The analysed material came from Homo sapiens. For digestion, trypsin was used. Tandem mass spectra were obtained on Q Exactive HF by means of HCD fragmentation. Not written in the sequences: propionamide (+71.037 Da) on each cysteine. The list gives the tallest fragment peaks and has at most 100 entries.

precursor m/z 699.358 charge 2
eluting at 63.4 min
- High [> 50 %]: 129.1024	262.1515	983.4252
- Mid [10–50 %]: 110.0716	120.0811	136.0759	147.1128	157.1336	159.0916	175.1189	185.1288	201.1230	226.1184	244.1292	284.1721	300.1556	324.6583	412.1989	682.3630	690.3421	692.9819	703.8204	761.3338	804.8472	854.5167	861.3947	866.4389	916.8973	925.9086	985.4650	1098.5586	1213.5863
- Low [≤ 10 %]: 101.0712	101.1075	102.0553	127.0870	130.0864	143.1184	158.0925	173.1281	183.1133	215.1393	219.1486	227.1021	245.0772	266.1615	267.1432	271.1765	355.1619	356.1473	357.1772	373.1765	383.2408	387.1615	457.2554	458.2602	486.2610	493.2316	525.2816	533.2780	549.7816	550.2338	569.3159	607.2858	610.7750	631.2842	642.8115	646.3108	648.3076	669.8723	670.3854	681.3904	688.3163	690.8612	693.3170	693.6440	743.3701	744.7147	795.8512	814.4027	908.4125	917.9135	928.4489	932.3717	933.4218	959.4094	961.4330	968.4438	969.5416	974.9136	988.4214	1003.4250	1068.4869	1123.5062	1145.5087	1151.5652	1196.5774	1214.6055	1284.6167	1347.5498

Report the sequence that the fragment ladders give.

Precursor m/z 699.358 at 2+ works out to 1396.701 Da neutral mass.

y series, reading in from the C-terminus, initial value water plus a proton (19.018):
y1 147.1128: +128.0950 = K
y2 284.1721: +137.0593 = H
y3 383.2408: +99.0687 = V
y4 569.3159: +186.0751 = W
y5 743.3701: +174.0542 = C(+71.04)
y6 814.4027: +71.0326 = A
y7 928.4489: +114.0462 = N
y8 985.4650: +57.0161 = G
y9 1098.5586: +113.0936 = L/I
y10 1213.5863: +115.0277 = D
y11 1284.6167: +71.0304 = A
Mass difference, last y ion to MH+: 113.09 = L/I

b-ion series, N-terminus onward, starting at 1.007 (a proton):
b2 185.1288: +184.1215 = a gap consistent with A + L/I
b3 300.1556: +115.0268 = D

Assigned peptide IADLGNACWVHK, theoretical mass 1396.692 Da. The ladders do not distinguish L from I.

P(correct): 0.99
Explained peaks:
- 101.1075: K immonium
- 110.0716: H immonium
- 129.1024: y1-H2O
- 130.0864: y1-NH3
- 147.1128: y1
- 157.1336: a2
- 159.0916: W immonium
- 185.1288: b2
- 266.1615: y2-H2O
- 267.1432: y2-NH3
- 284.1721: y2
- 300.1556: b3
- 357.1772: int. ADLG
- 383.2408: y3
- 493.2316: y8^2+
- 549.7816: y9^2+
- 569.3159: y4
- 607.2858: y10^2+
- 642.8115: y11^2+
- 690.3421: prec-H2O^2+
- 743.3701: y5
- 814.4027: y6
- 928.4489: y7
- 968.4438: y8-NH3
- 985.4650: y8
- 1098.5586: y9
- 1213.5863: y10
- 1284.6167: y11